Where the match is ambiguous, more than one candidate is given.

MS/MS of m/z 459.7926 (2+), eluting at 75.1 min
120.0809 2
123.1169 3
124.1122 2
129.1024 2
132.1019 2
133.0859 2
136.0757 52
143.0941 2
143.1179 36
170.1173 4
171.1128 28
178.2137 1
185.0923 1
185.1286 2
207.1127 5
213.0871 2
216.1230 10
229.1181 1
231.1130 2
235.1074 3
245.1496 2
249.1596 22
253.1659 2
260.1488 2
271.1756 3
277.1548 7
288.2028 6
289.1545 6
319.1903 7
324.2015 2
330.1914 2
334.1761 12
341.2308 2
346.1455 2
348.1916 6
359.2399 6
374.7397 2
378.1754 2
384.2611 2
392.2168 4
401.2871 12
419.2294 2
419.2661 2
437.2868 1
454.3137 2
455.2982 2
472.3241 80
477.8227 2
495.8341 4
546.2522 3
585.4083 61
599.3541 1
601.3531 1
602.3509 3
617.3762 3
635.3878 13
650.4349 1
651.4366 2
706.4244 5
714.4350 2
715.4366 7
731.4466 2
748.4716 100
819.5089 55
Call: VAYLALRI, 99%
Mods: none | Molecular formula: C44H75N11O10 | Error: +0.9 ppm | Share of listed intensity explained: 80% | From protein: Very-long-chain 3-oxoacyl-CoA reductase (HSD17B12, Q53GQ0) | Neutral mass: 917.571 Da | Residues whose order the peaks leave open: none
Fragment ions:
120.0809 2 ?
123.1169 3 ?
124.1122 2 ?
129.1024 2 ?
132.1019 2 y1
133.0859 2 ?
136.0757 52 immonium Y
143.0941 2 ?
143.1179 36 a2
170.1173 4 ?
171.1128 28 b2
178.2137 1 ?
185.0923 1 ?
185.1286 2 int. LA
207.1127 5 int. AY-CO
213.0871 2 ?
216.1230 10 ?
229.1181 1 ?
231.1130 2 ?
235.1074 3 int. AY
245.1496 2 ?
249.1596 22 int. YL-CO
253.1659 2 ?
260.1488 2 ?
271.1756 3 y2-NH3
277.1548 7 int. YL
288.2028 6 y2
289.1545 6 ?
319.1903 7 ?
324.2015 2 ?
330.1914 2 ?
334.1761 12 b3
341.2308 2 int. ALR
346.1455 2 ?
348.1916 6 int. AYL
359.2399 6 ?
374.7397 2 y6++
378.1754 2 ?
384.2611 2 y3-NH3
392.2168 4 ?
401.2871 12 y3
419.2294 2 int. AYLA
419.2661 2 ?
437.2868 1 ?
454.3137 2 y4-H2O
455.2982 2 y4-NH3
472.3241 80 y4
477.8227 2 ?
495.8341 4 ?
546.2522 3 ?
585.4083 61 y5
599.3541 1 ?
601.3531 1 ?
602.3509 3 ?
617.3762 3 ?
635.3878 13 ?
650.4349 1 ?
651.4366 2 ?
706.4244 5 ?
714.4350 2 ?
715.4366 7 ?
731.4466 2 y6-NH3
748.4716 100 y6
819.5089 55 y7

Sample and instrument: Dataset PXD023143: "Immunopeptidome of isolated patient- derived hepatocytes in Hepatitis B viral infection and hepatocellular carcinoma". Taxonomy: Homo sapiens. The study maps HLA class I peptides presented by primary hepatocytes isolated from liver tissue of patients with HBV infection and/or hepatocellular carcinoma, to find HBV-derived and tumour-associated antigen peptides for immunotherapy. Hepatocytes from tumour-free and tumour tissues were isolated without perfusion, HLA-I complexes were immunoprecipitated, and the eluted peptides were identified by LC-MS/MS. Experimental condition: extract: HLA-I bound peptides (immunoprecipitation). The peptides under study were measured in the absence of a protease digestion step. Which instrument and fragmentation? Orbitrap Fusion Lumos and HCD.